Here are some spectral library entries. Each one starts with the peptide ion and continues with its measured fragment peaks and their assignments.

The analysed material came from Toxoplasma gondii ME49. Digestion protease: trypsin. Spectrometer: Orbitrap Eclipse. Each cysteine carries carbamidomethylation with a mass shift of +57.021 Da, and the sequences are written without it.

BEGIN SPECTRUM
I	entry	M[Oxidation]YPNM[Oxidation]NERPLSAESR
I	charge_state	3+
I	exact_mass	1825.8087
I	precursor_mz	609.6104
peak_mz | Int. | Annotation
---: | ---: | ---:
1224.583 | 2 | 
1191.567 | 4 | 
1105.493 | 3 | 
1104.509 | 3 | 
944.482 | 12 | 
943.482 | 6 | 
873.445 | 6 | 
872.435 | 3 | 
845.386 | 13 | 
840.401 | 4 | y14++
813.387 | 15 | 
808.394 | 6 | y14-CH4SO++
759.380 | 20 | 
758.862 | 58 | y13++
758.430 | 2 | 
757.416 | 3 | 
750.351 | 5 | y13-NH3++
749.858 | 3 | y13-H2O++
726.863 | 100 | y13-CH4SO++
718.346 | 6 | 
715.816 | 2 | 
710.336 | 13 | y12++
701.821 | 2 | y12-NH3++
691.346 | 5 | 
683.815 | 2 | 
678.336 | 12 | y12-CH4SO++
656.368 | 3 | 
653.314 | 3 | y11++
621.315 | 3 | y11-CH4SO++
588.278 | 11 | parent-CH4SO+++
582.271 | 2 | 
579.797 | 3 | y10++
576.289 | 4 | 
566.945 | 7 | 
533.246 | 4 | 
506.244 | 14 | y13+++
500.285 | 2 | 
484.911 | 3 | 
479.233 | 2 | 
470.248 | 23 | 
458.257 | 3 | y8++
427.208 | 2 | 
396.225 | 3 | 
395.216 | 6 | 
386.239 | 7 | 
370.209 | 2 | 
368.229 | 18 | 
353.182 | 3 | 
311.107 | 3 | b2
303.178 | 3 | 
297.156 | 3 | 
283.111 | 42 | a2
281.150 | 6 | 
274.122 | 5 | 
262.151 | 13 | y2
257.096 | 2 | 
246.128 | 3 | 
219.112 | 16 | 
212.103 | 3 | 
202.086 | 3 | 
183.113 | 2 | 
175.119 | 4 | y1
174.091 | 4 | 
131.117 | 5 | 
END SPECTRUM
Posterior probability: 99%

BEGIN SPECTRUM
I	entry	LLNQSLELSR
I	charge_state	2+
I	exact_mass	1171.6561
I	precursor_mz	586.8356
peak_mz | Int. | Annotation
---: | ---: | ---:
1163.928 | 12 | 
1059.577 | 15 | y9
957.459 | 11 | 
956.473 | 28 | 
946.496 | 100 | y8
935.523 | 10 | 
929.476 | 17 | y8-NH3
869.434 | 11 | 
832.449 | 39 | y7
819.400 | 15 | 
815.436 | 12 | y7-NH3
814.438 | 11 | y7-H2O
768.398 | 18 | 
704.395 | 67 | y6
697.361 | 19 | 
696.362 | 11 | 
661.279 | 13 | 
617.362 | 33 | y5
504.279 | 19 | y4
375.234 | 17 | y3
323.436 | 10 | 
227.175 | 24 | b2
215.139 | 9 | 
199.180 | 50 | a2
199.070 | 13 | 
175.119 | 13 | y1
159.091 | 12 | 
129.102 | 9 | 
127.148 | 6 | 
121.577 | 6 | 
120.080 | 30 | 
110.071 | 20 | 
98.848 | 6 | 
92.493 | 6 | 
86.101 | 6 | 
86.096 | 40 | Imm-L/I
END SPECTRUM
Posterior probability: 99%